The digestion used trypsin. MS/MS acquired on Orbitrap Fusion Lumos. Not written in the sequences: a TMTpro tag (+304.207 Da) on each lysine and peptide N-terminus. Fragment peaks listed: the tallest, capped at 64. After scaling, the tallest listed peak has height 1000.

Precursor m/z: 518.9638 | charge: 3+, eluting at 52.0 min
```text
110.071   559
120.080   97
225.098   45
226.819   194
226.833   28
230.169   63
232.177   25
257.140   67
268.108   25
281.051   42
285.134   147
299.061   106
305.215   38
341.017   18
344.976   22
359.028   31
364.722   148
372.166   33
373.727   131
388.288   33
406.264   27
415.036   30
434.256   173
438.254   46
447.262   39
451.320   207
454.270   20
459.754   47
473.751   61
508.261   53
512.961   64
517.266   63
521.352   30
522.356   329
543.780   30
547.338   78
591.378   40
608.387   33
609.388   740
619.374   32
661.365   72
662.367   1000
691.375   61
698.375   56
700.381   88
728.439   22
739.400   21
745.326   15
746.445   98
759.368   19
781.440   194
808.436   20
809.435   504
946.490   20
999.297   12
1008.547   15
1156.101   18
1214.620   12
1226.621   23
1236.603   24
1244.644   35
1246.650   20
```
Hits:
  EIDFHSAK (prob. 99%)
Elemental formula: C58[13C]14H113N13[15N]4O20
Theoretical neutral mass: 1553.8699 Da
Error: -0.2 ppm
Cleavages seen: 7 of 7
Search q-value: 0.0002
Neutral mass: 1553.870 Da
Fragment ions: y1 at 451.32, y2 at 522.36, y3 at 609.39, y4 at 746.45, y4^2+ at 373.73, y5^2+ at 447.26, y6 at 1008.55, b1 at 434.26, b2 at 547.34, b3 at 662.37, b4 at 809.44, b5 at 946.49, b5^2+ at 473.75, b6^2+ at 517.27, y3-H2O at 591.38, y4-H2O at 728.44, y4-H2O^2+ at 364.72, y5-H2O^2+ at 438.25, b6-H2O^2+ at 508.26, b7-H2O^2+ at 543.78, a1 at 406.26, a4 at 781.44, precursor-H2O^3+ at 512.96, int(HS) at 225.10, int(FH-CO) at 257.14, int(FH) at 285.13, int(FHS) at 372.17, Imm-H at 110.07, Imm-F at 120.08, intact tag at 305.22